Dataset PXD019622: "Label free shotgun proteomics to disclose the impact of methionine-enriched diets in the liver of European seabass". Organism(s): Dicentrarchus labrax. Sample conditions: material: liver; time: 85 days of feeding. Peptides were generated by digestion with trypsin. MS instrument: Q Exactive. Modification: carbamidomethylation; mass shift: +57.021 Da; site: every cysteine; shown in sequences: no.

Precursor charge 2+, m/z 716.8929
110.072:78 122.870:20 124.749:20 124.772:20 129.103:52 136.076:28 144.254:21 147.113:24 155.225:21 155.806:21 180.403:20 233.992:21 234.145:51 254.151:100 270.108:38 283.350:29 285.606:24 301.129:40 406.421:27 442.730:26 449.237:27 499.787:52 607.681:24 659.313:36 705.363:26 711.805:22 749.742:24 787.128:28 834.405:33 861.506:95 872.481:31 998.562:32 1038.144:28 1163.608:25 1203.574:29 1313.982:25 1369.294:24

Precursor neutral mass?
The calculation (m/z − 1.00728) × 2 returns 1431.771 Da.

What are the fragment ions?
y1 at 147.11; y2 at 234.15; y4 at 449.24; y8 at 861.51; y9 at 998.56; y9 2+ at 499.79; b6 at 659.31; y1-H2O at 129.10; b3-H2O at 254.15; internal YH at 301.13; H immonium at 110.07; Y immonium at 136.08

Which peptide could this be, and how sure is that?
ASIYHSVIINTSK
P(correct): 99%
Other contenders: none in contention

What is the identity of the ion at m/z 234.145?
It is y2 at m/z 234.145: the last 2 residues (SK), charge 1+.

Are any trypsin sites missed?
The peptide contains none.

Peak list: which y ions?
y1, y2, y4, y8 and y9.

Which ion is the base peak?
The m/z 254.151 peak is b3-H2O, meaning the first 3 residues (ASI), charge 1+ after loss of water.